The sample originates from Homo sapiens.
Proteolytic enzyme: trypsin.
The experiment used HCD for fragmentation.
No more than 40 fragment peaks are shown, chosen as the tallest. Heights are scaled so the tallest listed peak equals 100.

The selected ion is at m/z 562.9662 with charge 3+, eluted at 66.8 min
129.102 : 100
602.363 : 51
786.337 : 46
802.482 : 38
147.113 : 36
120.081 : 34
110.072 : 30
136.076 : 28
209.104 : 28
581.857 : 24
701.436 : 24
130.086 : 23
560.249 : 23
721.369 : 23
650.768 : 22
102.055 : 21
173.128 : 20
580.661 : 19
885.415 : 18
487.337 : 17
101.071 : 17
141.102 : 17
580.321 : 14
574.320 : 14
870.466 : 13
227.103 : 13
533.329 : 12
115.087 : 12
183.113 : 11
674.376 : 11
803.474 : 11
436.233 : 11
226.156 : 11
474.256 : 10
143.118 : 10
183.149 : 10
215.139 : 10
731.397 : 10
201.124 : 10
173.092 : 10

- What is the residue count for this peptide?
  It has 15 residues.

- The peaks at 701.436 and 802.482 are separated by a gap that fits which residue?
  Delta = 101.046; match: threonine (T) (residue mass 101.048).

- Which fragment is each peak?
  - 102.06: immonium E
- 129.10: y_1-H2O
- 130.09: y_1-NH3
- 147.11: y_1
- 487.34: y_4
- 560.25: b_5
- 602.36: y_5
- 701.44: y_6
- 721.37: y_13-H2O(2+)
- 786.34: b_7
- 802.48: y_7
- 885.42: b_8

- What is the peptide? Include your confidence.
  KVC(cam)GDPEVTVDALRK
Probability correct: 0.99
Could also be: none

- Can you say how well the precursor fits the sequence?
  theoretical_mz=562.9663; error=-0.2 ppm.

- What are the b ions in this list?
  b5, b7 and b8.